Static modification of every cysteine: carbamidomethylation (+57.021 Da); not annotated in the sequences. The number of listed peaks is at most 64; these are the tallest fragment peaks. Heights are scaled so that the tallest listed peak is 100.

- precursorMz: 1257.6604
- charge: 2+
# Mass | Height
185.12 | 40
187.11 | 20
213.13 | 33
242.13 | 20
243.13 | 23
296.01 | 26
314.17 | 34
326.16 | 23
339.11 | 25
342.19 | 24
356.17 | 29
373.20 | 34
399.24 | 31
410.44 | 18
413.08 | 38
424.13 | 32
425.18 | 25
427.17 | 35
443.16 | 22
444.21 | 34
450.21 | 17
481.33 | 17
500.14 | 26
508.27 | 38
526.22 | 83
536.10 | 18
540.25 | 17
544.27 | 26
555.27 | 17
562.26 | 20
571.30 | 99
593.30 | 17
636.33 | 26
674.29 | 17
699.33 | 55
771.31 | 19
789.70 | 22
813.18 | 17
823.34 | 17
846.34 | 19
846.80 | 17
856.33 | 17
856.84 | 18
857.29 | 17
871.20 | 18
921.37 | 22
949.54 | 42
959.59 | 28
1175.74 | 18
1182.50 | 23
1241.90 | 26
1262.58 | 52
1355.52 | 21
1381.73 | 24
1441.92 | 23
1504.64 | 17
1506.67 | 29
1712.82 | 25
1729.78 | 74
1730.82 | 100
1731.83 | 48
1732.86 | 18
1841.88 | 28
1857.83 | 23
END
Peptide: VIETTIQPQLESSELFQPTPTR
Conf.: 99%
Also possible: none found
PTMs: none | Elemental formula: C111H180N28O38 | Error: +2.0 ppm | Share of listed intensity explained: 39% | Backbone bonds with an ion: 14 of 21 | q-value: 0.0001 | Protein match: RNA polymerase sigma factor SigA (sigA, Q10UV2) | Species: Trichodesmium erythraeum | Order not fixed by the main ion series: V1-I2, P8-Q9, L10-E11, S13-E14, P18-T19, P20-R22
Annotation:
373.20 y3
571.30 y5
699.33 y6
846.34 y7
959.59 y8
1175.74 y10
1262.58 y11
1504.64 y13
1729.78 y15
1857.83 y16
213.13 b2
342.19 b3
443.16 b4
544.27 b5
356.17 y3-NH3
1712.82 y15-NH3
526.22 b5-H2O
185.12 a2
314.17 a3

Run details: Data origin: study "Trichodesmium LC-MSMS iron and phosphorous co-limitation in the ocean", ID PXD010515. The sample is from Trichodesmium erythraeum IMS101. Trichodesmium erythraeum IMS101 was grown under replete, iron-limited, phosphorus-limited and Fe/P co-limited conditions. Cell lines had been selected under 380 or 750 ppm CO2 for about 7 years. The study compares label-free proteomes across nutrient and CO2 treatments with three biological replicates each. Sample conditions: strain: IMS101. The proteins underwent trypsin digestion. The experiment used Orbitrap Fusion as its mass spectrometer. MS2 resolution: low (0.5 m/z tolerance).